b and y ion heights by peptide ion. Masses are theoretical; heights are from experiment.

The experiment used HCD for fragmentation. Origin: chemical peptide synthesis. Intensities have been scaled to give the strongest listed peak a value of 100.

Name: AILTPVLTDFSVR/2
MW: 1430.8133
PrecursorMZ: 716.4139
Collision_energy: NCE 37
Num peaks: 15
175.1190 13 y1
185.1284 53 b2
274.1874 2 y2
298.2125 16 b3
361.2194 3 y3
399.2602 6 b4
508.2878 40 y4
517.2875 5 y9(2+)
623.3148 8 y5
724.3624 24 y6
837.4465 38 y7
936.5149 16 y8
1033.5676 100 y9
1134.6154 14 y10
1247.6995 9 y11

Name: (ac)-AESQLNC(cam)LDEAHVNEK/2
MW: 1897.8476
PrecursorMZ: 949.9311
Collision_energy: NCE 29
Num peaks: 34
147.1128 16 y1
243.0975 100 b2
276.1554 15 y2
330.1296 78 b3
390.1983 87 y3
458.1881 83 b4
489.2667 50 y4
571.2722 54 b5
607.7772 5 y10(2+)
626.3256 67 y5
664.7986 12 y11(2+)
685.3151 6 b6
697.3628 39 y6
721.3406 17 y12(2+)
755.3356 2 b13(2+)
785.3699 6 y13(2+)
826.4053 34 y7
828.8859 16 y14(2+)
845.3458 23 b7
893.4072 8 y15(2+)
941.4323 66 y8
958.4299 2 b8
1054.5164 31 y9
1202.4994 1 b10
1214.5470 47 y10
1273.5365 1 b11
1328.5900 86 y11
1410.5955 11 b12
1441.6740 39 y12
1509.6638 7 b13
1569.7325 4 y13
1623.7068 3 b14
1656.7646 3 y14
1752.7494 2 b15

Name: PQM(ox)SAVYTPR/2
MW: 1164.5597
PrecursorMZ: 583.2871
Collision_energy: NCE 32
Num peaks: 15
175.1190 25 y1
226.1186 100 b2
272.1717 21 y2
373.1540 26 b3
373.2194 18 y3
460.1860 8 b4
531.2231 7 b5
534.7607 17 y9(2+)
536.2827 48 y4
630.2916 13 b6
635.3511 36 y5
706.3882 30 y6
793.4203 77 y7
940.4557 83 y8
1068.5143 19 y9

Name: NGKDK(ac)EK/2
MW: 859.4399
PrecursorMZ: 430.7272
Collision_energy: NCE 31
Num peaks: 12
147.1128 27 y1
172.0717 7 b2
276.1554 10 y2
345.1951 22 y5(2+)
373.7058 88 y6(2+)
415.1936 21 b4
446.2609 28 y3
561.2878 100 y4
585.2991 2 b5
689.3828 33 y5
714.3417 8 b6
746.4043 59 y6

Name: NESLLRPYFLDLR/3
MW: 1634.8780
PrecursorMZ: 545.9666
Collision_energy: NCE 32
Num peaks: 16
175.1190 7 y1
244.0928 13 b2
288.2030 100 y2
331.1248 3 b3
403.2299 6 y3
462.2529 2 y7(2+)
516.3140 8 y4
540.3035 10 y8(2+)
596.8455 23 y9(2+)
653.3875 28 y10(2+)
663.3824 5 y5
696.9036 80 y11(2+)
713.3940 2 b6
761.4248 13 y12(2+)
826.4457 1 y6
923.4985 11 y7

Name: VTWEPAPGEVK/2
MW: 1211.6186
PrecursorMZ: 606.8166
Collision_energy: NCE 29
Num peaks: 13
147.1128 1 y1
201.1234 11 b2
246.1812 3 y2
349.1976 8 y7(2+)
387.2027 4 b3
506.7585 3 y9(2+)
516.2453 6 b4
529.2980 24 y5
600.3351 4 y6
697.3879 100 y7
826.4305 16 y8
1012.5098 17 y9
1113.5575 3 y10

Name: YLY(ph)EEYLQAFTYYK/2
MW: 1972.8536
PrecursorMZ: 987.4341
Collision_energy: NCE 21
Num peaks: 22
147.1128 10 y1
277.1547 40 b2
310.1761 24 y2
473.2395 20 y3
520.1843 55 b3
574.2871 62 y4
649.2269 44 b4
721.3555 61 y5
778.2695 70 b5
792.3926 95 y6
849.3604 21 y12(2+)
920.4512 95 y7
941.3328 41 b6
1033.5353 100 y8
1054.4169 58 b7
1182.4755 54 b8
1196.5986 93 y9
1253.5126 21 b9
1325.6412 21 y10
1400.5811 22 b10
1454.6838 18 y11
1697.7135 54 y12